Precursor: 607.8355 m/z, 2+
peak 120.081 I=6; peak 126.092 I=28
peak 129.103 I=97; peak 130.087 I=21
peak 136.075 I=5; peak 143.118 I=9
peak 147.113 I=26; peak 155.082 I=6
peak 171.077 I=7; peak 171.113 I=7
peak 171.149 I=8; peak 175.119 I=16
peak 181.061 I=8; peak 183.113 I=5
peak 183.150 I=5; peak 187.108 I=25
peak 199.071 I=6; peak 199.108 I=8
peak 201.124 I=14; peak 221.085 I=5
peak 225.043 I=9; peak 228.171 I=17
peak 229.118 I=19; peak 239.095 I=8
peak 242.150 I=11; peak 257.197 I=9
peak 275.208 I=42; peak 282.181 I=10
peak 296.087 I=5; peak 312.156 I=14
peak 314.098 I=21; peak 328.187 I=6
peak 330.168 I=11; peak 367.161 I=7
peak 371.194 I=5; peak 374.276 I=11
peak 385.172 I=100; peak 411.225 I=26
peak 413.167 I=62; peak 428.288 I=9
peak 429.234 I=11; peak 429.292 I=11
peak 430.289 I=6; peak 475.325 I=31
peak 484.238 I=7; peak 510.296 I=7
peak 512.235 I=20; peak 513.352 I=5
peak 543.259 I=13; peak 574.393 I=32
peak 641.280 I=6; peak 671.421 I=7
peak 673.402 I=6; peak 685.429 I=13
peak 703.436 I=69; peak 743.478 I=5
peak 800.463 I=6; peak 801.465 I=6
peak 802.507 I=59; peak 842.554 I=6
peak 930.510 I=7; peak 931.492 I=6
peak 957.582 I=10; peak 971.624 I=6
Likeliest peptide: [Gln->pyro-Glu]-QSDVVEVTVKK - 0.99
Modified residues: cyclisation to pyroglutamate on the N-terminus
Theoretical neutral mass: 1213.6554 Da
Precursor error: +0.8 ppm
Explained intensity: 71%
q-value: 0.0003
Measured neutral mass: 1213.656 Da
Stretches of unproven order: Q1-S2
Annotated peaks: 129.103 y1-H2O, 130.087 y1-NH3, 147.113 y1, 171.077 a2, 181.061 b2-H2O, 183.113 internal VT-H2O, 199.071 b2, 201.124 internal VT, 228.171 internal VK, 229.118 internal VE, 257.197 y2-H2O, 275.208 y2, 296.087 b3-H2O, 312.156 internal EVT-H2O, 314.098 b3, 328.187 internal VVE, 330.168 internal EVT, 374.276 y3, 385.172 a4, 413.167 b4, 428.288 internal VTVK, 429.234 internal VEVT, 475.325 y4, 484.238 a5, 512.235 b5, 574.393 y5, 641.280 b6, 685.429 y6-H2O, 703.436 y6, 802.507 y7

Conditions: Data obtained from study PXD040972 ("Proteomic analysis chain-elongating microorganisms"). Sample conditions: organism: Clostridium kluyveri-dominated enrichment culture; material: cell pellet; medium: mineral medium. Cleaved with trypsin. Acquired on Q Exactive with HCD.